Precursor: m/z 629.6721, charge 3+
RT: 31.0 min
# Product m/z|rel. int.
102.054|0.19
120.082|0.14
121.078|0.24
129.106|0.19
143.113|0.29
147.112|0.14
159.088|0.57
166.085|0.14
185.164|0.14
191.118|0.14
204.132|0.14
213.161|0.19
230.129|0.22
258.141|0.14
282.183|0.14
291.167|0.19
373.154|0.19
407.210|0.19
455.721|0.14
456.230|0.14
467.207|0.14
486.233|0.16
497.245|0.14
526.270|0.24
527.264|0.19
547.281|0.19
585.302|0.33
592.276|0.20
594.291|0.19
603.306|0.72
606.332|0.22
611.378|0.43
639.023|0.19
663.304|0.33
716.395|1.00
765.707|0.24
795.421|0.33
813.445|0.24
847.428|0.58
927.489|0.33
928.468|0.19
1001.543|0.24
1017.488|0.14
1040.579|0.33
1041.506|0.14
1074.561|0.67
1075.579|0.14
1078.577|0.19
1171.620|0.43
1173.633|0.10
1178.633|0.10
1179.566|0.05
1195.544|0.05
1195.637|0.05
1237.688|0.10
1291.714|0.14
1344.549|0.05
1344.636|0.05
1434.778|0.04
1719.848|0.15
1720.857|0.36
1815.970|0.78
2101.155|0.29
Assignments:
m/z 102.054: immonium E
m/z 147.112: y1
m/z 204.132: y2
m/z 585.302: y6-H2O
m/z 603.306: y6
m/z 716.395: y7
m/z 795.421: b10-H2O
m/z 813.445: b10
m/z 847.428: y8
m/z 927.489: b12
m/z 1040.579: b13
m/z 1074.561: y11
m/z 1171.620: b14
m/z 1173.633: y12
Best candidate: GLGSSGAAIVGGIMLGNEVGK, highly likely
Elemental formula: C80H139N23O27S | Mass error: +0.7 ppm | Share of listed intensity explained: 37% | Backbone bonds with an ion: 8 of 20 | Measured neutral mass: 1885.994 Da | Order not shown by the fragments: G1-I9, G16-V19

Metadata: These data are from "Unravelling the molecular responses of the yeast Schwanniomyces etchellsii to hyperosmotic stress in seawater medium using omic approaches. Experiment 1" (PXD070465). Recorded for this sample: organism: Schwanniomyces etchellsii; strain: CECT 11406; material: yeast cells. The proteins underwent trypsin digestion. Data acquired on TripleTOF 6600+.